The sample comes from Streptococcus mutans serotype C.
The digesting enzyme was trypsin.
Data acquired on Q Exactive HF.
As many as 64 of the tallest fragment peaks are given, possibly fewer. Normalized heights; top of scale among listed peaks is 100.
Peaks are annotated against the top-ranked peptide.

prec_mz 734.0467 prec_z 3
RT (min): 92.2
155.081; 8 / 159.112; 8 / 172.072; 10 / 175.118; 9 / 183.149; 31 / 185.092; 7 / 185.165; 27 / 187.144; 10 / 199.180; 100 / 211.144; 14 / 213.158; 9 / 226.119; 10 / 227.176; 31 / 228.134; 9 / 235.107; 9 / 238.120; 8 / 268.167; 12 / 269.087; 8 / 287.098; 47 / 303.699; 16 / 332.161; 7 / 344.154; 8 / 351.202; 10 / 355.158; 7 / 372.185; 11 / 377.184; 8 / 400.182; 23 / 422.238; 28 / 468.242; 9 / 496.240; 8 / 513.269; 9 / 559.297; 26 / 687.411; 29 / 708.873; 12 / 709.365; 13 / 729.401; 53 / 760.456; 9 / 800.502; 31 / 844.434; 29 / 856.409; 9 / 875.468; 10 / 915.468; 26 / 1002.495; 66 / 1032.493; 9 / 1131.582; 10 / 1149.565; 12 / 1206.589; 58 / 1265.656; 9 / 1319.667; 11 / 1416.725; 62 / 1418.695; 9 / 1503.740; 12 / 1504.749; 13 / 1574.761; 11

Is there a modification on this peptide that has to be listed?
No, none to report.

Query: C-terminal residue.
Lysine, symbol K.

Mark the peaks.
a2 at 199.18; y10 at 1002.50; y14 at 1416.73; y12 at 1206.59; y7 at 729.40; int. DGN at 287.10; int. PL-CO at 183.15; b2 at 227.18; y8 at 844.43; y4 at 422.24; y5 at 559.30; y9 at 915.47; int. IDGN at 400.18; int. PL at 211.14; y15+i at 1504.75; y15 at 1503.74; int. PLG at 268.17; y14²⁺ at 708.87; y11 at 1149.57; y13 at 1319.67; y3 at 351.20; int. GN at 172.07; int. FS at 235.11; int. NI at 228.13; b5 at 513.27; b5-NH3 at 496.24; int. SP at 185.09

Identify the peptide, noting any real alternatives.
IIDGNIASPLGFSADGLHAGFK
Match confidence: probable
Lower-ranked matches: none found

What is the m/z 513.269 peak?
Peak m/z 513.269 -> b5: the first 5 residues (IIDGN), charge 1+.